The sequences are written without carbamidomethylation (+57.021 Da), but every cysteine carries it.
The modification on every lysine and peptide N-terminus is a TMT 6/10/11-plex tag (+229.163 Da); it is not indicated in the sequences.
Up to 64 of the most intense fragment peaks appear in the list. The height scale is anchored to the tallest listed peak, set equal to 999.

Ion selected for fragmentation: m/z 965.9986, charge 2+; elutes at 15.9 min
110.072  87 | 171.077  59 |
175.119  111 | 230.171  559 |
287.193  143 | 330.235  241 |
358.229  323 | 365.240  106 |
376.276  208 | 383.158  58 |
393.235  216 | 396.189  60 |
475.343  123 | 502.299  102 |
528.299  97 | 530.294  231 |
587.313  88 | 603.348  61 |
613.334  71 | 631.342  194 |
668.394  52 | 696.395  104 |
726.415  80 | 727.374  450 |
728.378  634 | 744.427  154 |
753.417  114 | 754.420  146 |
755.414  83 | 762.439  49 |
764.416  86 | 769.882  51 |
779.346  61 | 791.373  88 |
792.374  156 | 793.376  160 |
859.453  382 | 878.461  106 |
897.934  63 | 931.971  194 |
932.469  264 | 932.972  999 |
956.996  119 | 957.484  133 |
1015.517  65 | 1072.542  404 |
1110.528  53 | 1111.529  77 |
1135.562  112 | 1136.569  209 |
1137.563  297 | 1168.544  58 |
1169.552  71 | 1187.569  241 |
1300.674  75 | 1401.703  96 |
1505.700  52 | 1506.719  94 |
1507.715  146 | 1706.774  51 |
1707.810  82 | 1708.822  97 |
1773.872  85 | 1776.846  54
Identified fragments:
mz,ion
230.171,intact tag
1072.542,y7
859.453,b5
1187.569,y8
530.294,b2
393.235,b1
376.276,y1
631.342,b3
744.427,b4
957.484,precursor-17^2
475.343,y2
956.996,precursor-18^2
365.240,a1
878.461,y5
502.299,a2
1401.703,y10
110.072,immonium H
764.416,y4
726.415,b4-18
1169.552,y8-18
613.334,b3-18
1015.517,y6
603.348,a3
769.882,y11^2
Candidate: YHTIN[Deamidated]GHNCEVK
Estimated confidence: 0.99
Formula: C78[13C]8H133N21[15N]2O25S | Precursor mass error: +2.8 ppm | Bonds covered: 10 of 11 | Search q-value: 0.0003 | Source protein: Heterogeneous nuclear ribonucleoprotein A3 (HNRNPA3, P51991) | Position in protein: 188-199 | Organism: Homo sapiens | Order taken from the database: C9-E10

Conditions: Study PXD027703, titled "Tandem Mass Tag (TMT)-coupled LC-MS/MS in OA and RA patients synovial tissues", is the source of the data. The sample is from Homo sapiens. Conditions of this sample: run type: fraction series; material: synovial tissue; mixed groups: rheumatoid arthritis pools and osteoarthritis pools; extract: high pH reversed-phase peptide fraction. Protease: trypsin. Spectra were acquired by HCD fragmentation; the instrument was Q Exactive.